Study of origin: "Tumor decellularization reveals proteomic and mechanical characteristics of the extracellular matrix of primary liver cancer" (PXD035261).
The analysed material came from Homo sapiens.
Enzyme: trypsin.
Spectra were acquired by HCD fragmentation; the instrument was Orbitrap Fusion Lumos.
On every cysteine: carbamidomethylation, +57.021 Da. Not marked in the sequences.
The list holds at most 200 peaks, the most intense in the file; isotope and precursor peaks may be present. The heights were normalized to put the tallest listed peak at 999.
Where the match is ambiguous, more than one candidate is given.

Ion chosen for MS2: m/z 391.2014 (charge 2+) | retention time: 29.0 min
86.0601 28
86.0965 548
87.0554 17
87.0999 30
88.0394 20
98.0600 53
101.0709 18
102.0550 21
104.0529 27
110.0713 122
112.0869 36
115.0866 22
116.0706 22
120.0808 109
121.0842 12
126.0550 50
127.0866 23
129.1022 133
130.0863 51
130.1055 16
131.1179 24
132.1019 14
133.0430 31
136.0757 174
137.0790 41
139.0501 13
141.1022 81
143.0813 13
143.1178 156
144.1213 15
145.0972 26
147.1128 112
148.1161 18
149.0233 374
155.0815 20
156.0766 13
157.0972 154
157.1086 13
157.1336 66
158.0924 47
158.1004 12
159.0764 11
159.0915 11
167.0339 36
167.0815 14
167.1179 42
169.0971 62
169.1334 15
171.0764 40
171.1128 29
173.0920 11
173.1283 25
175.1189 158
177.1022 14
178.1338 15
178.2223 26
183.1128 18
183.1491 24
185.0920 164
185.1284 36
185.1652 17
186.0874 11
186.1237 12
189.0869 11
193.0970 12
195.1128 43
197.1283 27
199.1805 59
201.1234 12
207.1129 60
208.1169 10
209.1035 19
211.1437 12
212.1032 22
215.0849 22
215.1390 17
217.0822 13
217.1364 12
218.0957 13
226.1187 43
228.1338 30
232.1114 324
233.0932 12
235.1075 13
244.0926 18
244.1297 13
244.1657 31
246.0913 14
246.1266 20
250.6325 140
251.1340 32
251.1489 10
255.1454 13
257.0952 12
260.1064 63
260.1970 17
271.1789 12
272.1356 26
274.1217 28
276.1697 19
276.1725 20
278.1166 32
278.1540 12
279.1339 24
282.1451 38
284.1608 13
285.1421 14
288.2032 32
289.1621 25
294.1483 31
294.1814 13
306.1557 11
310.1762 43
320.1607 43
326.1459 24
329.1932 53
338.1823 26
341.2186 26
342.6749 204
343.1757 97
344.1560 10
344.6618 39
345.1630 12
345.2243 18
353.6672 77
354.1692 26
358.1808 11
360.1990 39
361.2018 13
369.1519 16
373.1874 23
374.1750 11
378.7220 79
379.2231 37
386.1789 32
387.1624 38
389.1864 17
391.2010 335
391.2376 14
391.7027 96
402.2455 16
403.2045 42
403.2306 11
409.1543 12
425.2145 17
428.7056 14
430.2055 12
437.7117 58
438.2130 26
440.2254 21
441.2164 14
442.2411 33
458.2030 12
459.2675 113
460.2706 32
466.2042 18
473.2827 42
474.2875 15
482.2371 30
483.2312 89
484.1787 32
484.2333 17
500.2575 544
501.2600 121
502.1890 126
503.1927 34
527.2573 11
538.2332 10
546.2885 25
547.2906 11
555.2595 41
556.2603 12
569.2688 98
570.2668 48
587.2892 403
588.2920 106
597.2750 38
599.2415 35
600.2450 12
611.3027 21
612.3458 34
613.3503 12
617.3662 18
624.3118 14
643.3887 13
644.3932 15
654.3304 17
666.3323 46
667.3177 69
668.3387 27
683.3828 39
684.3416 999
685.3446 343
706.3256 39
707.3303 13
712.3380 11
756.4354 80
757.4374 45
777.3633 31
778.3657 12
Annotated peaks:
m/z 175.1189: y1
m/z 289.1621: y2
m/z 403.2045: y3
m/z 500.2575: y4
m/z 250.6325: y4 2+
m/z 587.2892: y5
m/z 294.1483: y5 2+
m/z 684.3416: y6
m/z 342.6749: y6 2+
m/z 195.1128: b2
m/z 282.1451: b3
m/z 157.1086: y1-H2O
m/z 158.0924: y1-NH3
m/z 272.1356: y2-NH3
m/z 386.1789: y3-NH3
m/z 483.2312: y4-NH3
m/z 285.1421: y5-H2O 2+
m/z 666.3323: y6-H2O
m/z 667.3177: y6-NH3
m/z 177.1022: b2-H2O
m/z 167.1179: a2
m/z 391.2010: precursor 2+
m/z 326.1459: int. PNN
m/z 87.0554: imm. N
m/z 112.0869: imm. R-NH3
m/z 251.1340: y4 2+ isotope
m/z 343.1757: y6 2+ isotope
m/z 391.7027: precursor 2+ isotope
m/z 484.2333: y4-NH3 isotope
m/z 501.2600: y4 isotope
m/z 588.2920: y5 isotope
m/z 685.3446: y6 isotope
Leading candidate: PPSPNNR (confidence 0.99)
Molecular formula: C32H52N12O11
Monoisotopic mass: 780.3879 Da
Error: +0.5 ppm
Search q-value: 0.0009
Protein: Collagen alpha-1(VI) chain (COL6A1, P12109)
Location: 716-722
Organism: Homo sapiens
Precursor neutral mass: 780.388 Da
Order taken from the database: none